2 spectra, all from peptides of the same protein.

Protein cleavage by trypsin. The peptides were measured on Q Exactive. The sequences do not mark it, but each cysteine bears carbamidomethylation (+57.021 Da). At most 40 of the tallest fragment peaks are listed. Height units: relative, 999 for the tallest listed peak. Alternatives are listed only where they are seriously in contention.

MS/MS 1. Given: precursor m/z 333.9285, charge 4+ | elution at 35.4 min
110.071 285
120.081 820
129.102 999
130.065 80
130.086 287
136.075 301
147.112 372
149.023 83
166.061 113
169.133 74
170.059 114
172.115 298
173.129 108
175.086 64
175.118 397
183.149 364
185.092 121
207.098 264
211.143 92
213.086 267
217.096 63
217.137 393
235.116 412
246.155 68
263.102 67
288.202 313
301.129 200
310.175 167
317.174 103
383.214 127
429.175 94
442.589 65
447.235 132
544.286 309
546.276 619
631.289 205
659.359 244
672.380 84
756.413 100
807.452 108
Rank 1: TPDFSIKPHYK, probability 0.99
Labelled peaks:
* 110.071 = imm(H)
* 120.081 = imm(F)
* 129.102 = y1-H2O
* 130.086 = y1-NH3
* 136.075 = imm(Y)
* 147.112 = y1
* 310.175 = y2
* 447.235 = y3
* 544.286 = y4
* 672.380 = y5

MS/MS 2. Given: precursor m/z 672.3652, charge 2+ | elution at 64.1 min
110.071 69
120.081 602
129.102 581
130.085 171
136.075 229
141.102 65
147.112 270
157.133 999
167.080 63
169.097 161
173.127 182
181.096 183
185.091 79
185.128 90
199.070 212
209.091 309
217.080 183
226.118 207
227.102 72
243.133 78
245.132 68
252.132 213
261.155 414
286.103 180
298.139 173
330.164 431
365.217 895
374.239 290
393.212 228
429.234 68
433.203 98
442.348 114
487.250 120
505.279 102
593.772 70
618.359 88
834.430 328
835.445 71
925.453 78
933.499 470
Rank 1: EPAIVSELMLNK, probability 0.99
Labelled peaks:
* 129.102 = y1-H2O
* 130.085 = y1-NH3
* 147.112 = y1
* 209.091 = b2-H2O
* 227.102 = b2
* 261.155 = y2
* 298.139 = b3
* 330.164 = SEL internal
* 374.239 = y3
* 393.212 = b4-H2O
* 429.234 = IVSE internal
* 505.279 = y4
* 618.359 = y5
* 834.430 = y7
* 933.499 = y8

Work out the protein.
ATP-grasp domain-containing protein (HMPREF9195_00278, A0AA87NN07, Treponema medium).

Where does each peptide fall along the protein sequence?
EPAIVSELMLNK (221-232), TPDFSIKPHYK (302-312).

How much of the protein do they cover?
23/380 residues (6%).